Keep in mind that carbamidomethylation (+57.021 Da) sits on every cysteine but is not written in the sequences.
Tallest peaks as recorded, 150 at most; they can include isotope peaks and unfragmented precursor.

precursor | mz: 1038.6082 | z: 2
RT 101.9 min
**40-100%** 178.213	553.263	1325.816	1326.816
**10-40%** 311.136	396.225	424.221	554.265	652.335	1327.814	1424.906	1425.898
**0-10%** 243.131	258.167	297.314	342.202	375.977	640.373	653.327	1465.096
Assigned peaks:
  1325.82 y12
  1424.91 y13
  311.14 b3
  424.22 b4
  553.26 b5
  652.34 b6
  396.23 a4
  342.20 internal IEV
  554.27 b5 13C
  1326.82 y12 13C
  1327.81 y12 13C2
  1425.90 y13 13C
Proposed sequence: [Gln->pyro-Glu]-QAQIEVVPSASALIIK[GG]ALK
Posterior probability: 75%
Close rivals: [Gln->pyro-Glu]-QAQIEVVPSASALIIKALK[GG] (confidence 15%)
The doubt is over which residue is modified.
Source protein: Large ribosomal subunit protein uL11 (RPL12, P30050) | Residues: 68-86

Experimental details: Species sampled: Homo sapiens. Sample details: strain: HEK293T; material: cells; genotype: mysterin wild type overexpression; extract: K-ε-GG ubiquitin remnant peptide enrichment. The sample was digested using trypsin. Instrument = Orbitrap Fusion Lumos; fragmentation = HCD.